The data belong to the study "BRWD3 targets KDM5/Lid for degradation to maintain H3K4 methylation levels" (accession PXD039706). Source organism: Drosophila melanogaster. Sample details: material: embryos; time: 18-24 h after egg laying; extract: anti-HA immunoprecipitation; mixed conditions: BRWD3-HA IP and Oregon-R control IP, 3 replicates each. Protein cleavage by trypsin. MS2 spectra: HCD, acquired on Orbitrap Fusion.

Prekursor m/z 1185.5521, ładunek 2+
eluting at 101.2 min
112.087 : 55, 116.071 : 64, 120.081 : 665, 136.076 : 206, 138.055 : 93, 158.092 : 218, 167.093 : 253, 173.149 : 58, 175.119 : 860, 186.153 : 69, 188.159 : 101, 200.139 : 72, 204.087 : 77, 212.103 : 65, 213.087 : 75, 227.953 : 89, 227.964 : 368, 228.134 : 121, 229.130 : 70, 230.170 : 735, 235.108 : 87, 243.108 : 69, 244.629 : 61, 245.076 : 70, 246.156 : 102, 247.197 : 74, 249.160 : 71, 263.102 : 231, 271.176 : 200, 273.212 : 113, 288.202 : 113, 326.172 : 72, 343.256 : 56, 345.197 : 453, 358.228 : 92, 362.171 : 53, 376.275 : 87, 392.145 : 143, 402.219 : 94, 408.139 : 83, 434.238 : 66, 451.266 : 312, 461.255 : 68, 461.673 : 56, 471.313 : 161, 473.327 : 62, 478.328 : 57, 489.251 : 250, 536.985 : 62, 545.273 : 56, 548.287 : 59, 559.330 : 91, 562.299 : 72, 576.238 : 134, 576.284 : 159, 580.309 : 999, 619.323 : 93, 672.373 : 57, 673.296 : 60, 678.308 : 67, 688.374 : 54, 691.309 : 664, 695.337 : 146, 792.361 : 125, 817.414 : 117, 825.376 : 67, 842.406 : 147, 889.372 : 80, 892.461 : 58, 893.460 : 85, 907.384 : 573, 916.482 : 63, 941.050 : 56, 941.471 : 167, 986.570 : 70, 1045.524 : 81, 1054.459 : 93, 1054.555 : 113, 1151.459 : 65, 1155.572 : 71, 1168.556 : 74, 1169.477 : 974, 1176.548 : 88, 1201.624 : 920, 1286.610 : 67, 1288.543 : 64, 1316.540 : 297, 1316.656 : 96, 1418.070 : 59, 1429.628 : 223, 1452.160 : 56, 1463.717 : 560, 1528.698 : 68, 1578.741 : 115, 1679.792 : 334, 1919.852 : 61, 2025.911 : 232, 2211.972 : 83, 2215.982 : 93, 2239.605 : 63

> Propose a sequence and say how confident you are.
[+229.1629]-DGSSDTDFDFLVFDEYLR
Posterior probability: 99%

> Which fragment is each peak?
112.087 imm. R-NH3, 120.081 imm. F, 136.076 imm. Y, 158.092 y_1-NH3, 175.119 y_1, 230.170 tag ion, 235.108 internal DF-CO, 245.076 internal DE, 263.102 internal DF, 271.176 y_2-NH3, 288.202 y_2, 345.197 b_1, 362.171 internal VFD, 392.145 internal FDE, 402.219 b_2, 408.139 internal DEY, 434.238 y_3-NH3, 451.266 y_3, 461.255 a_3, 489.251 b_3, 548.287 a_4, 562.299 y_4-H2O, 576.284 b_4, 580.309 y_4, 673.296 b_5-H2O, 678.308 y_5-NH3, 691.309 b_5, 695.337 y_5, 792.361 b_6, 825.376 y_6-NH3, 842.406 y_6, 889.372 b_7-H2O, 907.384 b_7, 941.471 y_7, 1054.459 b_8, 1054.555 y_8, 1151.459 b_9-H2O, 1169.477 b_9, 1176.548 prec-H2O++, 1201.624 y_9, 1288.543 a_10, 1316.540 b_10, 1316.656 y_10, 1429.628 b_11, 1463.717 y_11, 1528.698 b_12, 1578.741 y_12, 1679.792 y_13, 1919.852 b_15, 2025.911 y_17

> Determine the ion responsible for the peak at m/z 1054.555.
m/z 1054.555: y_8, the last 8 residues (LVFDEYLR), charge 1+.

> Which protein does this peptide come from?
Ribosome biogenesis protein WDR12 homolog (CG6724, Q9VKQ3), residues 51 to 68; it is shared, with other genes numbering 1.

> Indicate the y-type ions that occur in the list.
y1, y2, y3, y4, y5, y6, y7, y8, y9, y10, y11, y12, y13 and y17.

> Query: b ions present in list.
b1, b2, b3, b4, b5, b6, b7, b8, b9, b10, b11, b12 and b15.